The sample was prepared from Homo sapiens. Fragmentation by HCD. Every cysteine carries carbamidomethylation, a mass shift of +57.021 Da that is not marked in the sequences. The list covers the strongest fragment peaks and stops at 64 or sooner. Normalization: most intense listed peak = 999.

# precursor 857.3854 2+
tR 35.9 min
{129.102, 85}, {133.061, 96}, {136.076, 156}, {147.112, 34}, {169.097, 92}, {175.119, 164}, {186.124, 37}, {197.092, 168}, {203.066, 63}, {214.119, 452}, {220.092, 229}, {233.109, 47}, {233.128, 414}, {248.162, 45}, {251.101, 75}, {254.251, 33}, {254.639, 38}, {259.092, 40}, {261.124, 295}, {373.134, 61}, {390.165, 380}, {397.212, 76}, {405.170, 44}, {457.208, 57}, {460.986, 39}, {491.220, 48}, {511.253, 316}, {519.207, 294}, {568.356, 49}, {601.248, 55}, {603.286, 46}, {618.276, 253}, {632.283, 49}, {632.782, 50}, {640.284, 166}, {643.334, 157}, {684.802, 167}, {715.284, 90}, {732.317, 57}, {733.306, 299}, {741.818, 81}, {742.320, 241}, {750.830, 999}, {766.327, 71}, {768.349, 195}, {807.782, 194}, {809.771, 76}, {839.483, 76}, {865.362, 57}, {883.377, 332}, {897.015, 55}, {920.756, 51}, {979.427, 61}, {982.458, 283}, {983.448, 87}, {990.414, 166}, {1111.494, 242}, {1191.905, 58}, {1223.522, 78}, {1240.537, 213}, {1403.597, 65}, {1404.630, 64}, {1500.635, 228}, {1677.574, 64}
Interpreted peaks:
y_1 133.06
y_2 220.09
y_4 511.25
y_5 640.28
y_6 768.35
y_7 883.38
y_8 982.46
y_9 1111.49
y_10 1240.54
y_11 1403.60
y_12 1500.64
y_12^2+ 750.83
b_2 214.12
b_5 603.29
b_6 732.32
y_2-NH3 203.07
y_7-H2O 865.36
y_10-NH3 1223.52
y_12-H2O^2+ 741.82
y_12-NH3^2+ 742.32
b_2-NH3 197.09
b_4-NH3 457.21
b_6-NH3 715.28
a_2 186.12
int PY-CO 233.13
int YS 251.10
int EE 259.09
int PY 261.12
int DQE 373.13
int PYE 390.17
int PYEE 519.21
int PYEEV 618.28
int PYEEVD 733.31
immonium Y 136.08
Peptide call: VNPYEEVDQEKYSN (99%)
Precursor error: +1.9 ppm
Source protein: Mitochondrial genome maintenance exonuclease 1 (MGME1, Q9BQP7)
Position in protein: 41-54